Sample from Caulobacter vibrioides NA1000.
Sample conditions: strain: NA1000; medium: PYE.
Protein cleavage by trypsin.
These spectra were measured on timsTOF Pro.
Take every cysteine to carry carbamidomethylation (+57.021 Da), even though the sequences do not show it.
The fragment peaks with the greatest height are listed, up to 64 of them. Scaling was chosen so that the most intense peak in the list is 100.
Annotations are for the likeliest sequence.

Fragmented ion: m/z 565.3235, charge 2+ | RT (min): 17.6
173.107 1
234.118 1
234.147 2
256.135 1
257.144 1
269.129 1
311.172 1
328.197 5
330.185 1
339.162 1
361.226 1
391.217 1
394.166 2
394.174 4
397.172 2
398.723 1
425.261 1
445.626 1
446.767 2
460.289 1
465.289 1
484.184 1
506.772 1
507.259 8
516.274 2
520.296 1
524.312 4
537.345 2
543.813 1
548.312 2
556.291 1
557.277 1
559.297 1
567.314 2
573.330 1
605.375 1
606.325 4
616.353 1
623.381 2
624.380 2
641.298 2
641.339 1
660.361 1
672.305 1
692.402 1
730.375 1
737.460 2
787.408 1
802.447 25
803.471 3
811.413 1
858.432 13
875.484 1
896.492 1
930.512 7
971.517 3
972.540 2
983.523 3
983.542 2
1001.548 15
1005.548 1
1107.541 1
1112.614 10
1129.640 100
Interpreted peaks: y2 234.147, b4-17 311.172, b4 328.197, y3 394.174, y4 507.259, b6 524.312, b7-18 605.375, y5 606.325, b7 623.381, y7 802.447, b9 896.492, y9 930.512, b10 983.542, y10 1001.548, precursor 1129.640
Plausible peptides:
1. KAGAPVVLCSK (near certain)
Molecular formula: C49H88N14O14S | Mass error: -0.1 ppm | Intensity explained: 66% | Cleavages seen: 8 of 10 | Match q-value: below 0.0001 | From protein: Glycerol-3-phosphate dehydrogenase [NAD(P)+] (gpsA, P58141) | Position in protein: 97-107